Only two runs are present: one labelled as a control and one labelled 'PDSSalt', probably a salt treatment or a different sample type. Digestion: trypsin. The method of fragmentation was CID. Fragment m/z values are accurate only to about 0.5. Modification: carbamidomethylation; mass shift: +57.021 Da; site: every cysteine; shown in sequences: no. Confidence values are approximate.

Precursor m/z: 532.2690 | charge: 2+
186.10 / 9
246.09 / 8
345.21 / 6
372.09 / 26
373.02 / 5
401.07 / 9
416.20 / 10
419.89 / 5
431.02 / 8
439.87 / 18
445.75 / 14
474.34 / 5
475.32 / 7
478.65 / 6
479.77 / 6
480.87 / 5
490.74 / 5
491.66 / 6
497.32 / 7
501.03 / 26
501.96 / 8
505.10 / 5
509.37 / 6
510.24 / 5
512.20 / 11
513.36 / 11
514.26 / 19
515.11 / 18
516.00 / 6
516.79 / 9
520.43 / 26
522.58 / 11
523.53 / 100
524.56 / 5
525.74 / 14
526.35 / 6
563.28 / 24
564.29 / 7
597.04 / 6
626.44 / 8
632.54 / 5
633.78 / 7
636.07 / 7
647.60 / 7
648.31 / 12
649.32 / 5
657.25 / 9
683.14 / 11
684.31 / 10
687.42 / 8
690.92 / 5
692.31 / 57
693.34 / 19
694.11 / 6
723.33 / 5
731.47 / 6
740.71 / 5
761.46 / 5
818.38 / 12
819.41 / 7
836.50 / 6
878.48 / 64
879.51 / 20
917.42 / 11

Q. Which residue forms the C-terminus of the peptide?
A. The residue is arginine (R).

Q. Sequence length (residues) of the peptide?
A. 9 residues long.

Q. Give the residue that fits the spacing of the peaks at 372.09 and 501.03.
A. Between the peaks lies a gap of 128.94, matching glutamate (E), for which the residue mass is 129.04.

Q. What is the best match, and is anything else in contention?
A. NAWEFAVAR
Reliability: 0.99

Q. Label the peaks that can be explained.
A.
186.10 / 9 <b2>
246.09 / 8 <y2>
345.21 / 6 <y3>
372.09 / 26 <b3>
373.02 / 5 <b3 isotope>
401.07 / 9 <unassigned>
416.20 / 10 <y4>
419.89 / 5 <unassigned>
431.02 / 8 <unassigned>
439.87 / 18 <y7 2+>
445.75 / 14 <unassigned>
474.34 / 5 <unassigned>
475.32 / 7 <y8 2+>
478.65 / 6 <unassigned>
479.77 / 6 <unassigned>
480.87 / 5 <unassigned>
490.74 / 5 <unassigned>
491.66 / 6 <unassigned>
497.32 / 7 <unassigned>
501.03 / 26 <b4>
501.96 / 8 <b4 isotope>
505.10 / 5 <unassigned>
509.37 / 6 <unassigned>
510.24 / 5 <unassigned>
512.20 / 11 <unassigned>
513.36 / 11 <unassigned>
514.26 / 19 <unassigned>
515.11 / 18 <unassigned>
516.00 / 6 <unassigned>
516.79 / 9 <unassigned>
520.43 / 26 <unassigned>
522.58 / 11 <unassigned>
523.53 / 100 <precursor-H2O 2+>
524.56 / 5 <unassigned>
525.74 / 14 <unassigned>
526.35 / 6 <unassigned>
563.28 / 24 <y5>
564.29 / 7 <y5 isotope>
597.04 / 6 <unassigned>
626.44 / 8 <unassigned>
632.54 / 5 <unassigned>
633.78 / 7 <unassigned>
636.07 / 7 <unassigned>
647.60 / 7 <unassigned>
648.31 / 12 <b5>
649.32 / 5 <b5 isotope>
657.25 / 9 <unassigned>
683.14 / 11 <unassigned>
684.31 / 10 <unassigned>
687.42 / 8 <unassigned>
690.92 / 5 <unassigned>
692.31 / 57 <y6>
693.34 / 19 <y6 isotope>
694.11 / 6 <unassigned>
723.33 / 5 <unassigned>
731.47 / 6 <unassigned>
740.71 / 5 <unassigned>
761.46 / 5 <unassigned>
818.38 / 12 <b7>
819.41 / 7 <b7 isotope>
836.50 / 6 <unassigned>
878.48 / 64 <y7>
879.51 / 20 <y7 isotope>
917.42 / 11 <unassigned>